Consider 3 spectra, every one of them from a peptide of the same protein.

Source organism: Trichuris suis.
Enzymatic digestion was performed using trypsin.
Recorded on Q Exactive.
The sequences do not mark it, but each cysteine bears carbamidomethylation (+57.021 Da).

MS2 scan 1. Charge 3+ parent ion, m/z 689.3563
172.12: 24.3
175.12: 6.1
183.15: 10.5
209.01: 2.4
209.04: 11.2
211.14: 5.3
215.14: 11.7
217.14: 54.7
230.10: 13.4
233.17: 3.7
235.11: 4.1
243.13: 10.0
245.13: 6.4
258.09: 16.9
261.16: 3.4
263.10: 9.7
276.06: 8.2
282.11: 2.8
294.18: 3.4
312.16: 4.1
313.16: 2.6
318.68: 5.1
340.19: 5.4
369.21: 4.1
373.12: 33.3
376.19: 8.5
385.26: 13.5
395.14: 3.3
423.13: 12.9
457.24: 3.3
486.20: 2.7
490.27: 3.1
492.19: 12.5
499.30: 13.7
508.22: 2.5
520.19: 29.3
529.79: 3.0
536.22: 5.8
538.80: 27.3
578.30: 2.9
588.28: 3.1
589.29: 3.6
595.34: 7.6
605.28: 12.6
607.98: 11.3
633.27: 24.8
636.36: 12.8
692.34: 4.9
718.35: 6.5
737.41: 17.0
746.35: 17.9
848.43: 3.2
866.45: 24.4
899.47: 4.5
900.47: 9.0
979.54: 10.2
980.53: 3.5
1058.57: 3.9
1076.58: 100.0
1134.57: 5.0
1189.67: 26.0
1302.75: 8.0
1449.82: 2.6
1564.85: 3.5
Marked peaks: {"175.12": "y1", "385.26": "y3", "499.30": "y4", "636.36": "y5", "318.68": "y5(2+)", "737.41": "y6", "369.21": "y6(2+)", "866.45": "y7", "979.54": "y8", "490.27": "y8(2+)", "1076.58": "y9", "538.80": "y9(2+)", "1189.67": "y10", "595.34": "y10(2+)", "1302.75": "y11", "1449.82": "y12", "1564.85": "y13", "607.98": "y15(3+)", "245.13": "b2", "848.43": "y7-H2O", "1058.57": "y9-H2O", "529.79": "y9-H2O(2+)", "217.14": "a2", "183.15": "internal IP-CO", "211.14": "internal IP", "215.14": "internal IE-CO", "230.10": "internal PC-CO", "233.17": "internal FI-CO", "235.11": "internal DF-CO", "243.13": "internal IE", "258.09": "internal PC", "261.16": "internal FI", "263.10": "internal DF", "276.06": "internal CD", "340.19": "internal PIE", "373.12": "internal PCD", "376.19": "internal DFI", "423.13": "internal CDF", "486.20": "internal IPCD", "520.19": "internal PCDF", "536.22": "internal CDFI", "578.30": "internal PIETH", "633.27": "internal PCDFI", "692.34": "internal PIETHN", "746.35": "internal PCDFIL"}
Match: MIPCDFILPIETHNPIR 0.99

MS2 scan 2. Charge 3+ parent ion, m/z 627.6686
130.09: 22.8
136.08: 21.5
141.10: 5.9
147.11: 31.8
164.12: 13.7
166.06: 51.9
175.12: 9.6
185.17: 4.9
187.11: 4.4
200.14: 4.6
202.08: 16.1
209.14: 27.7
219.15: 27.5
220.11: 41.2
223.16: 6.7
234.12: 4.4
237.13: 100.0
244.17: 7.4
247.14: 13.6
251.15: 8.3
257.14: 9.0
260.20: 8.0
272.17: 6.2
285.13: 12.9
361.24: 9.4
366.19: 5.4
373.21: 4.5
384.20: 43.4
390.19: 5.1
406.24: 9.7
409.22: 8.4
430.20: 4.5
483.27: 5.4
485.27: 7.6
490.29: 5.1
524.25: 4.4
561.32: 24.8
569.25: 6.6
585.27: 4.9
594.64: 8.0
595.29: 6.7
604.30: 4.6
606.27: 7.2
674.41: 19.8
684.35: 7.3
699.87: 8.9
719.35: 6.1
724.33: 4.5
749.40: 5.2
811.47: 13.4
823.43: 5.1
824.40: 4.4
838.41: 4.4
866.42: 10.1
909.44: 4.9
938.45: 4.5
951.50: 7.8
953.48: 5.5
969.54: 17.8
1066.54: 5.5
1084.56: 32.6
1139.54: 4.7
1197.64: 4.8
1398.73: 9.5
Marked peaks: {"147.11": "y1", "260.20": "y2", "361.24": "y3", "490.29": "y4", "561.32": "y5", "674.41": "y6", "811.47": "y7", "406.24": "y7(2+)", "969.54": "y9", "485.27": "y9(2+)", "1084.56": "y10", "1197.64": "y11", "1398.73": "y13", "699.87": "y13(2+)", "749.40": "y14(2+)", "594.64": "y16(3+)", "237.13": "b2", "384.20": "b3", "483.27": "b4", "684.35": "b6", "604.30": "b11(2+)", "130.09": "y1-NH3", "1066.54": "y10-H2O", "366.19": "b3-H2O", "595.29": "b11-H2O(2+)", "209.14": "a2", "187.11": "internal VS", "202.08": "internal SN", "219.15": "internal FV-CO", "223.16": "internal HL-CO", "247.14": "internal FV", "251.15": "internal HL", "257.14": "internal HF-CO", "285.13": "internal HF", "409.22": "internal GTHL"}
Match: VHFVSNIDGTHLAETLK 0.99

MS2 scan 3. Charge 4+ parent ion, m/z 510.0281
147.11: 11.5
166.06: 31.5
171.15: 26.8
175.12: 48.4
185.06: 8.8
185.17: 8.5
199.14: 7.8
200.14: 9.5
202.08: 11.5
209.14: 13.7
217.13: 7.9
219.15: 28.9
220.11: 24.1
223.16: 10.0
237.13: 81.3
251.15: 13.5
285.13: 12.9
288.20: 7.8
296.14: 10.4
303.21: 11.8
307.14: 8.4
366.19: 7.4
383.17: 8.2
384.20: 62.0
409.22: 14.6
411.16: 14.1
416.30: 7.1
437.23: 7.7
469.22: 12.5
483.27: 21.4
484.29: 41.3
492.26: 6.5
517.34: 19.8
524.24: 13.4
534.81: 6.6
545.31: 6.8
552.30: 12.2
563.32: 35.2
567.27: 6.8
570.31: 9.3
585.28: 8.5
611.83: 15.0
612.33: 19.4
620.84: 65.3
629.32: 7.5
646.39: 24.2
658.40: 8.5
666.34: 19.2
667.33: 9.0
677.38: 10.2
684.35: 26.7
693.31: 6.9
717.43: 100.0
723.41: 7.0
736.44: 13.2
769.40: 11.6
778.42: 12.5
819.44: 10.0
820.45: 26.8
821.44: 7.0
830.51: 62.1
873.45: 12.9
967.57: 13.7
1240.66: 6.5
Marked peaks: {"175.12": "y1", "303.21": "y2", "416.30": "y3", "517.34": "y4", "646.39": "y5", "717.43": "y6", "830.51": "y7", "967.57": "y8", "484.29": "y8(2+)", "534.81": "y9(2+)", "563.32": "y10(2+)", "1240.66": "y11", "620.84": "y11(2+)", "677.38": "y12(2+)", "237.13": "b2", "384.20": "b3", "483.27": "b4", "570.31": "b5", "684.35": "b6", "200.14": "y3-NH3(2+)", "611.83": "y11-H2O(2+)", "612.33": "y11-NH3(2+)", "769.40": "y14-NH3(2+)", "366.19": "b3-H2O", "552.30": "b5-H2O", "666.34": "b6-H2O", "209.14": "a2", "202.08": "internal SN", "223.16": "internal HL-CO", "251.15": "internal HL", "285.13": "internal HF", "296.14": "internal GTH", "409.22": "internal GTHL", "411.16": "internal DGTH"}
Match: VHFVSNIDGTHLAETLKR 0.99

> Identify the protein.
Glucose-6-phosphate isomerase (M513_06373, A0A085M671).

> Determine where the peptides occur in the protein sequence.
VHFVSNIDGTHLAETLK (331-347), VHFVSNIDGTHLAETLKR (331-348), MIPCDFILPIETHNPIR (551-567).

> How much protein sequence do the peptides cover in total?
They cover 35 of 1108 residues (3%).